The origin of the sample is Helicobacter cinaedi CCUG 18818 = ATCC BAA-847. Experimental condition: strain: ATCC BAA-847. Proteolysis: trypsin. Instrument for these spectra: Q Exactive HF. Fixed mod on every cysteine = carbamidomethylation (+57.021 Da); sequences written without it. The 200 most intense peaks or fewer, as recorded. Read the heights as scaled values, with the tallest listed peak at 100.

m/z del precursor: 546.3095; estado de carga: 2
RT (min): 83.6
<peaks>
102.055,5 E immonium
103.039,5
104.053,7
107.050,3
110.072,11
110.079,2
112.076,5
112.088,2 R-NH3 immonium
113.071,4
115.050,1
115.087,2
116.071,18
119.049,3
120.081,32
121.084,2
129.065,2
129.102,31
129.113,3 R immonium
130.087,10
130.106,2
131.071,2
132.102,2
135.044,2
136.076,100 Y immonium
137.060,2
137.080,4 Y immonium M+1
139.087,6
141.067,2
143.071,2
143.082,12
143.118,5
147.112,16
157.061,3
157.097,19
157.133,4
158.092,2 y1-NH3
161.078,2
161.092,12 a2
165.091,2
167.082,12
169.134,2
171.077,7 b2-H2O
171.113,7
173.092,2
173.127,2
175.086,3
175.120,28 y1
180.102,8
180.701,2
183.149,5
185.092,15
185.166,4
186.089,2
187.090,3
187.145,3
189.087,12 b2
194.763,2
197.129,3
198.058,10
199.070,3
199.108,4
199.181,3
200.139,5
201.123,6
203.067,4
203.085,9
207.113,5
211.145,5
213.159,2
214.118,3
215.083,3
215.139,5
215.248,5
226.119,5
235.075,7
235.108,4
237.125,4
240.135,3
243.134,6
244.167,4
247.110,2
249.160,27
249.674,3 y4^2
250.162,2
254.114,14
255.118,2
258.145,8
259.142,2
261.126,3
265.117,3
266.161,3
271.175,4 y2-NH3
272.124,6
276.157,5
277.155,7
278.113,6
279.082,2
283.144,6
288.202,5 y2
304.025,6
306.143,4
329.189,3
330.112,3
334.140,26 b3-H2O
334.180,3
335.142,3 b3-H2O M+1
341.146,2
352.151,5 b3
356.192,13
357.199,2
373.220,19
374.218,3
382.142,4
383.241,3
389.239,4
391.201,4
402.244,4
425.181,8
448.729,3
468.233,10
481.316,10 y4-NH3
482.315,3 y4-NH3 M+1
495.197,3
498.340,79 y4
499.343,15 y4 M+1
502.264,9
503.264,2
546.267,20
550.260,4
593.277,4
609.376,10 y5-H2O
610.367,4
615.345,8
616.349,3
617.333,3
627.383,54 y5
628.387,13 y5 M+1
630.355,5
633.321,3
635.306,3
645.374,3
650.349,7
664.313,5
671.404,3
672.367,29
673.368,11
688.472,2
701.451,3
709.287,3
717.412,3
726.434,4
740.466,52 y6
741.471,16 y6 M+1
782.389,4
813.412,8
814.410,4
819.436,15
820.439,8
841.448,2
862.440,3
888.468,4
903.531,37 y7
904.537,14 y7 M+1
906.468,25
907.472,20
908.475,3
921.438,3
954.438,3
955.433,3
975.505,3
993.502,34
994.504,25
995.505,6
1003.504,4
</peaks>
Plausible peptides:
1. STYIEPLLR	99%
Mods: none; Calculated monoisotopic mass: 1090.6023 Da; Precursor error: +2.0 ppm; Bond coverage: 6 of 8; From protein: DNA polymerase I (polA, A0AAI8MQY8); Position in protein: 628-636; Measured neutral mass: 1090.604 Da